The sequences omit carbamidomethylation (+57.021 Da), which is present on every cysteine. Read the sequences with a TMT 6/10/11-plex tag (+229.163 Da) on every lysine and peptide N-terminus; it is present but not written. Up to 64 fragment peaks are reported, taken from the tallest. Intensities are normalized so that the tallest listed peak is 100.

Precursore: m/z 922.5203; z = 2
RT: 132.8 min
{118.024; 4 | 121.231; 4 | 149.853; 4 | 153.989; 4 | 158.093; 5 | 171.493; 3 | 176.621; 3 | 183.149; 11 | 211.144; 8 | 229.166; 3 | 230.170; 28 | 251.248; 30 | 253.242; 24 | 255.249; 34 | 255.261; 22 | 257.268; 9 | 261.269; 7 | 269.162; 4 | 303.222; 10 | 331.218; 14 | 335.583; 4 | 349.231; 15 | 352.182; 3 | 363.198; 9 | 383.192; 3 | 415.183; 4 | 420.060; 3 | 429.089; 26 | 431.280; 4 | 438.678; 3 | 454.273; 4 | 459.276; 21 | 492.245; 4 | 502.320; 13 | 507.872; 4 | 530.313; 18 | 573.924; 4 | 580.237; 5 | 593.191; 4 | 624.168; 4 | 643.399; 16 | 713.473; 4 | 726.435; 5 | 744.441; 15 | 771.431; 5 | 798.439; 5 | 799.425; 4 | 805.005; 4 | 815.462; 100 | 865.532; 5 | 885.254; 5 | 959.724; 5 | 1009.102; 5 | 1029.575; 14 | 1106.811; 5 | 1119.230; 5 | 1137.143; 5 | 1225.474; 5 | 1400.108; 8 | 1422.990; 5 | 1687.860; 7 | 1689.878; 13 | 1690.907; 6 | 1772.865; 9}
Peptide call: TQAITIGDPLLESTR
Match probability: 0.99
Mods: only the fixed ones | Monoisotopic mass: 1843.0254 Da | Share of listed intensity explained: 44% | Cleavages seen: 8 of 14 | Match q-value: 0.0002 | Protein match: Aldehyde dehydrogenase 9 family, member A1b (A0A3Q2CZ46) | Residues: 331-345 | Neutral mass: 1843.026 Da
Annotation: 815.462 y(7), 230.170 cleaved tag, 459.276 b(2), 530.313 b(3), 643.399 b(4), 744.441 b(5), 331.218 b(1), 1029.575 b(8), 502.320 a(3), 303.222 a(1), 363.198 y(3), 726.435 b(5)-H2O, 798.439 y(7)-NH3, 158.093 y(1)-NH3, 431.280 a(2), 492.245 y(4), 383.192 IGDP internal

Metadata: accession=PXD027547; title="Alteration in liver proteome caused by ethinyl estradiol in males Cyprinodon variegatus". Sample source (organism): Cyprinodon variegatus. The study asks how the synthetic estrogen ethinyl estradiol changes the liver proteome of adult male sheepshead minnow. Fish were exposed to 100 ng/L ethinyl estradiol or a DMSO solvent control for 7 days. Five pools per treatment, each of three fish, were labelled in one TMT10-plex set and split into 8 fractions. The sample: run type: fraction series; material: liver; sex: male; TMT mix: 5 ethinyl estradiol 100 ng/L pools and 5 solvent control (DMSO) pools; time: 7 days exposure. The proteins had been digested by trypsin. The spectra were recorded on LTQ Orbitrap Elite.